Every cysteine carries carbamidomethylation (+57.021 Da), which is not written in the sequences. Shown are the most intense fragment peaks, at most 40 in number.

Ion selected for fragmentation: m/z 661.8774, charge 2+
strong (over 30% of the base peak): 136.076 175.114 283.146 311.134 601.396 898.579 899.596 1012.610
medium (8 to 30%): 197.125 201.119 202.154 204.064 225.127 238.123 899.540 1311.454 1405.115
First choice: FYNPVTSLLLR
How sure: high, 90%
Not ruled out: -
Mods: none
Molecular formula: C63H99N15O16
Calculated monoisotopic mass: 1321.7394 Da
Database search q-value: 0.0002
Observed mass: 1321.740 Da
Peak identities: 283.146 (a2) | 136.076 (immonium Y) | 898.579 (y8) | 1012.610 (y9) | 311.134 (b2) | 601.396 (y5)

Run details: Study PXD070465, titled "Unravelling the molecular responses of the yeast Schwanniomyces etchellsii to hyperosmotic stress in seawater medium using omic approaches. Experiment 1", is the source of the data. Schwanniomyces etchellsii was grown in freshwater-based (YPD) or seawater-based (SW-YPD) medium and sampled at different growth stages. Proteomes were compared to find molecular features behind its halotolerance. Sample details: organism: Schwanniomyces etchellsii; strain: CECT 11406; material: yeast cells. The protease used was trypsin. Spectrometer: TripleTOF 6600+.